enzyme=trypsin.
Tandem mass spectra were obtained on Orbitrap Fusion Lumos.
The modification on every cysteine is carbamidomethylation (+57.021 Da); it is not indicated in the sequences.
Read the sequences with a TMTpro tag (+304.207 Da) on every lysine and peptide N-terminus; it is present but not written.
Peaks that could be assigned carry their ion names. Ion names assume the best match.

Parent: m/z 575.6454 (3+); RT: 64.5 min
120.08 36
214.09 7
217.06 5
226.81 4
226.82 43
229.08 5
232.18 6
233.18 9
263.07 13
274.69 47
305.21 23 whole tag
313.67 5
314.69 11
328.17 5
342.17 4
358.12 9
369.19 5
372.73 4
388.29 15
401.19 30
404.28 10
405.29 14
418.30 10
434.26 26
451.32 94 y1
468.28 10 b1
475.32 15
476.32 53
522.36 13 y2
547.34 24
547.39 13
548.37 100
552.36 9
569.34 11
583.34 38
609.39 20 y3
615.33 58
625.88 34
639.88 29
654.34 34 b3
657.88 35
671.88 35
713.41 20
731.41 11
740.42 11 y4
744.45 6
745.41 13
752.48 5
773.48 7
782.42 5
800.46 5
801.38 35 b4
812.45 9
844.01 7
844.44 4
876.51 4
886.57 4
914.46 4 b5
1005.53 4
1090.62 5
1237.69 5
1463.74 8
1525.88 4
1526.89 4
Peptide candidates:
* YADM[+15.9949]LAMSAK - 99%
PTMs: oxidation on M4
Monoisotopic mass: 1723.9134 Da
Precursor error: +0.6 ppm
Intensity explained: 21%
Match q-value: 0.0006
Order not fixed by the main ion series: A2-D3